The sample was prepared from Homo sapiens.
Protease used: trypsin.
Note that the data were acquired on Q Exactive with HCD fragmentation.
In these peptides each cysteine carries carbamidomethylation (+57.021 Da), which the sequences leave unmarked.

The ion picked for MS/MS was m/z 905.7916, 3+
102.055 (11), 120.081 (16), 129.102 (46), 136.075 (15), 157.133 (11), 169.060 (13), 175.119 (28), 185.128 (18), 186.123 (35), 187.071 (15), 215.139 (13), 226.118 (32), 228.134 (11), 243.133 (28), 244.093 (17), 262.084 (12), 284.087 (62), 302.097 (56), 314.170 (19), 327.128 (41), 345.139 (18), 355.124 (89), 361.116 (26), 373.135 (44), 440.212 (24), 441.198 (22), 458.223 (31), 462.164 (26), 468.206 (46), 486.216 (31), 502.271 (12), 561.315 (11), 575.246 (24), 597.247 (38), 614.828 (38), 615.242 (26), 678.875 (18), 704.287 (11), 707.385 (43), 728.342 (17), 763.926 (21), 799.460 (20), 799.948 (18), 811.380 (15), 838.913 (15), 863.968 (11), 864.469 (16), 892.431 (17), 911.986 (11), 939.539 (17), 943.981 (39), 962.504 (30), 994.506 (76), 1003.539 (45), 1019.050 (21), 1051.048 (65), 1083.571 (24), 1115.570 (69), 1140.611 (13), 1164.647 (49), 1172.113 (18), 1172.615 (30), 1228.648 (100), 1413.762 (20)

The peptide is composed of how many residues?
Length: 24 residues.

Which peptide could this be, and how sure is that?
EGDALELTCEAIGKPQPVM[Oxidation]VTWVR
Match confidence: 99%
Close rivals: none found

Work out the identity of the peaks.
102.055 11 a1
120.081 16 ?
129.102 46 ?
136.075 15 ?
157.133 11 internal-AL-CO
169.060 13 b2-H2O
175.119 28 y1
185.128 18 internal-AL
186.123 35 internal-GK
187.071 15 b2
215.139 13 internal-LT
226.118 32 internal-PQ
228.134 11 ?
243.133 28 internal-LE
244.093 17 internal-GDA
262.084 12 internal-TC
284.087 62 b3-H2O
302.097 56 b3
314.170 19 internal-ALE
327.128 41 ?
345.139 18 a4
355.124 89 b4-H2O
361.116 26 internal-CEA
373.135 44 b4
440.212 24 ?
441.198 22 ?
458.223 31 a5
462.164 26 internal-TCEA
468.206 46 b5-H2O
486.216 31 b5
502.271 12 y8^2
561.315 11 y4
575.246 24 ?
597.247 38 b6-H2O
614.828 38 y10^2
615.242 26 ?
678.875 18 y11^2
704.287 11 ?
707.385 43 y12^2
728.342 17 b7
763.926 21 y13^2
799.460 20 ?
799.948 18 ?
811.380 15 b8-H2O
838.913 15 ?
863.968 11 y15^2
864.469 16 y15^2 isotope
892.431 17 ?
911.986 11 y16-CH4SO^2
939.539 17 y8-CH4SO
943.981 39 y16^2
962.504 30 y17-CH4SO^2
994.506 76 y17^2
1003.539 45 y8
1019.050 21 y18-CH4SO^2
1051.048 65 y18^2
1083.571 24 y19-CH4SO^2
1115.570 69 y19^2
1140.611 13 ?
1164.647 49 y10-CH4SO
1172.113 18 y20^2
1172.615 30 y20^2 isotope
1228.648 100 y10
1413.762 20 y12

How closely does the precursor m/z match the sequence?
From the calculated m/z, 905.7875, an error of +4.5 ppm follows.

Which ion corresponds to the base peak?
m/z: 1228.648 | Ion: y10 | Description: the last 10 residues (PQPVMVTWVR), charge 1+

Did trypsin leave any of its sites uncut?
No missed cleavages.

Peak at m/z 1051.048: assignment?
The ion at m/z 1051.048 is y18^2, corresponding to the last 18 residues (LTCEAIGKPQPVMVTWVR), charge 2+.